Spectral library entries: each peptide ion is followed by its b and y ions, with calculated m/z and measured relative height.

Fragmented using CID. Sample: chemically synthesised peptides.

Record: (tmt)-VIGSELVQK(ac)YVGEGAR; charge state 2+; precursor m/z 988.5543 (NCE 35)
303.178  26 y3+
329.239  80 b1+
432.220  6 y4+
442.323  61 b2+
489.242  47 y5+
499.344  30 b3+
586.376  35 b4+
588.310  36 y6+
613.371  33 b9++
631.349  1 y11++
694.903  4 b10++
695.870  1 y12++
715.419  100 b5+
744.437  5 b11++
751.373  63 y7+
824.439  3 y15++
828.503  94 b6+
837.469  1 b13++
865.980  5 b14++
901.498  7 b15++
921.479  50 y8+
927.571  86 b7+
1049.537  60 y9+
1055.630  44 b8+
1148.606  43 y10+
1225.735  32 b9+
1261.690  38 y11+
1388.799  19 b10+
1390.733  43 y12+
1477.765  14 y13+
1487.867  18 b11+
1534.786  35 y14+
1544.889  2 b12+
1647.870  32 y15+
1673.931  6 b13+
1730.953  2 b14+
1801.990  6 b15+

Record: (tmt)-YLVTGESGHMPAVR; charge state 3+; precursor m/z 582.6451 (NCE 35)
175.119  4 y1+
274.187  1 y2+
287.163  5 y5++
345.224  9 y3+
355.692  24 y6++
384.203  7 y7++
393.234  5 b1+
427.719  30 y8++
442.277  100 y4+
492.240  2 y9++
506.318  15 b2+
520.751  5 y10++
571.275  30 y11++
587.309  33 b9++
605.386  20 b3+
620.809  3 y12++
652.829  47 b10++
677.351  7 y13++
701.355  5 b11++
706.434  21 b4+
710.377  20 y6+
736.874  6 b12++
763.455  11 b5+
767.398  16 y7+
786.408  11 b13++
854.430  11 y8+
892.498  27 b6+
979.530  8 b7+
983.473  3 y9+
1036.551  25 b8+
1040.494  2 y10+
1141.542  1 y11+

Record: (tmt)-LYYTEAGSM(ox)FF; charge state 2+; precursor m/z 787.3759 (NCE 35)
313.155  42 y2+
343.254  7 b1+
460.190  16 y3+
506.318  18 b2+
547.222  11 y4+
604.244  29 y5+
669.381  33 b3+
675.281  64 y6+
770.429  27 b4+
804.323  13 y7+
899.471  87 b5+
905.371  22 y8+
970.508  76 b6+
1027.530  40 b7+
1068.434  16 y9+
1114.562  33 b8+
1231.498  7 y10+
1261.597  100 b9+
1408.666  2 b10+

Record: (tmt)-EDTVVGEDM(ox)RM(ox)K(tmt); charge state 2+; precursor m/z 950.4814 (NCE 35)
474.240  25 b2+
674.356  12 b4+
713.865  25 y10++
762.847  50 b11++
773.424  25 b5+
826.448  38 y4+
941.475  12 y5+
1074.515  100 b8+

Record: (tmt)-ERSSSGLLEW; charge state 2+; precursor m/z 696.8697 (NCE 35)
359.213  2 b1+
417.219  3 b6++
473.761  12 b7++
515.314  3 b2+
517.767  2 y9++
530.303  29 b8++
560.308  2 y4+
594.825  100 b9++
602.346  4 b3+
617.329  2 y5+
689.378  2 b4+
776.410  1 b5+
833.431  1 b6+
946.516  11 b7+
1034.526  2 y9+
1059.600  12 b8+
1188.642  8 b9+

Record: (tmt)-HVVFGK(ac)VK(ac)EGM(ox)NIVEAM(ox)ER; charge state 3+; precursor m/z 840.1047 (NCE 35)
304.162  2 y2+
367.229  2 b1+
432.218  3 y7++
451.197  10 y3+
466.298  5 b2+
470.284  14 b6++
489.240  4 y8++
519.819  13 b7++
522.234  26 y4+
562.757  6 y9++
565.366  8 b3+
591.268  2 y10++
604.871  38 b8++
651.277  50 y5+
655.789  9 y11++
669.393  43 b9++
697.903  12 b10++
712.434  12 b4+
740.842  20 y12++
750.345  49 y6+
769.456  4 b5+
771.421  25 b11++
790.376  14 y13++
828.443  28 b12++
863.429  11 y7+
875.429  5 y14++
884.984  100 b13++
903.940  5 y15++
934.519  80 b14++
939.561  13 b6+
977.472  16 y8+
999.040  53 b15++
1027.008  3 y17++
1034.559  35 b16++
1038.630  15 b7+
1076.542  3 y18++
1108.076  9 b17++
1124.507  4 y9+
1172.598  14 b18++
1181.529  28 y10+
1208.735  14 b8+
1310.572  13 y11+
1337.778  6 b9+
1394.799  2 b10+
1480.677  6 y12+

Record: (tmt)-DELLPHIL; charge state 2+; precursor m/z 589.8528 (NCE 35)
245.186  2 y2+
345.197  2 b1+
382.245  2 y3+
467.763  100 b6++
474.240  6 b2+
479.298  20 y4+
524.305  79 b7++
700.408  51 b4+
705.466  2 y6+
797.461  4 b5+
934.520  8 b6+
1047.604  1 b7+

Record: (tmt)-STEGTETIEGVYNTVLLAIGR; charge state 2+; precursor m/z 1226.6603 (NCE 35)
416.262  10 y4+
418.250  4 b2+
529.346  13 y5+
547.292  21 b3+
604.314  20 b4+
642.430  23 y6+
705.362  15 b5+
834.404  37 b6+
842.546  13 y8+
874.483  8 y16++
925.007  6 y17++
935.452  23 b7+
956.589  30 y9+
1048.536  31 b8+
1119.652  100 y10+
1177.579  64 b9+
1218.720  35 y11+
1234.600  2 b10+
1275.742  63 y12+
1333.668  34 b11+
1404.785  40 y13+
1496.732  9 b12+
1517.869  29 y14+
1610.775  5 b13+
1618.916  50 y15+
1711.822  8 b14+
1747.959  14 y16+
1810.891  6 b15+
1849.007  6 y17+
1906.028  14 y18+

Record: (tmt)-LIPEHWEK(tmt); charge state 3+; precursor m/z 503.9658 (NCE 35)
343.254  4 b1+
346.202  7 y3++
376.276  29 y1+
410.250  100 b5++
414.732  25 y4++
456.338  22 b2+
527.780  5 y6++
553.391  3 b3+
567.811  18 b7++
584.322  1 y7++
682.434  56 b4+
691.398  69 y3+
819.493  19 b5+
828.457  1 y4+

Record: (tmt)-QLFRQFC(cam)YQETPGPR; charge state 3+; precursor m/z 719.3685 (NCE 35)
272.172  2 y2+
329.193  2 y3+
358.229  9 b1+
387.745  12 b4++
392.701  1 y7++
426.246  20 y4+
451.774  4 b5++
471.313  12 b2+
474.233  3 y8++
525.308  7 b6++
527.294  47 y5+
605.324  16 b7++
618.381  14 b3+
627.782  8 y10++
656.336  15 y6+
686.855  43 b8++
691.812  10 y11++
750.885  38 b9++
769.862  6 y12++
774.482  5 b4+
784.395  16 y7+
815.406  100 b10++
843.396  27 y13++
865.930  50 b11++
899.938  10 y14++
902.541  2 b5+
914.456  2 b12++
942.967  17 b13++
947.458  16 y8+
991.493  14 b14++
1049.609  1 b6+
1107.489  11 y9+
1209.640  2 b7+
1254.557  3 y10+
1372.703  1 b8+
1382.616  4 y11+

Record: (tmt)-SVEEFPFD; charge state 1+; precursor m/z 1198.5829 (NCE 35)
416.271  8 b2+
525.234  2 y4+
545.313  33 b3+
674.356  90 b4+
821.424  100 b5+
918.477  5 b6+
1065.545  5 b7+

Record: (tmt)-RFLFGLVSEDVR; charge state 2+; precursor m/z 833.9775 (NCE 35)
274.187  42 y2+
386.271  3 b1+
389.214  3 y3+
605.289  1 y5+
697.388  10 b10++
704.357  1 y6+
746.922  5 b11++
793.492  2 b4+
817.441  4 y7+
874.463  2 y8+
963.598  1 b6+
1021.531  2 y9+
1062.666  2 b7+
1134.615  2 y10+
1278.741  6 b9+
1281.684  6 y11+
1393.768  100 b10+
1492.836  4 b11+